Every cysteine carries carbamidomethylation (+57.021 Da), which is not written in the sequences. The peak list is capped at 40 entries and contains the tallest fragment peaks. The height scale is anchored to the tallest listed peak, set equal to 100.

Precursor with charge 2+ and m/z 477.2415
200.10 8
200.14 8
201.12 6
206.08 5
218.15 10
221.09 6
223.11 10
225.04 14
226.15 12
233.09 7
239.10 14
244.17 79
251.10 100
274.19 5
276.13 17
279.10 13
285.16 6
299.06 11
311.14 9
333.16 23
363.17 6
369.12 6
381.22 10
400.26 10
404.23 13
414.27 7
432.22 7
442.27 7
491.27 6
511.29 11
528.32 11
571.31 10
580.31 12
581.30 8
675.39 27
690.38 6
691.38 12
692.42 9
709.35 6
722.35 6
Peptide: DYFQGVPK (very high)
PTMs: none
Elemental formula: C45H64N10O13
Theoretical neutral mass: 952.4654 Da
Error: +3.2 ppm
Matched intensity: 59%
Bonds covered: 4 of 7
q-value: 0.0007
From protein: Prostaglandin reductase 1 (LOC113512894, A0A6J1WGG6)
Protein positions: 11-18
Protein's organism: Galleria mellonella
Precursor neutral mass: 952.468 Da
Stretches of unproven order: D1-Y2, G5-V6, P7-K8
Peaks accounted for: 251.10 -> a2; 244.17 -> y2; 675.39 -> y6; 333.16 -> int FQG; 276.13 -> int FQ; 279.10 -> b2; 226.15 -> y2-H2O; 528.32 -> y5; 511.29 -> y5-NH3; 400.26 -> y4; 311.14 -> int YF; 432.22 -> int FQGV; 285.16 -> int QGV

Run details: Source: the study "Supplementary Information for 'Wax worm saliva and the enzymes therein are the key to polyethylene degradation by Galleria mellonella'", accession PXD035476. Origin (species): Galleria mellonella. Sample conditions: material: saliva; time: larva; medium: beeswax. Proteins were proteolysed with trypsin. Mass spectrometer: Q Exactive HF.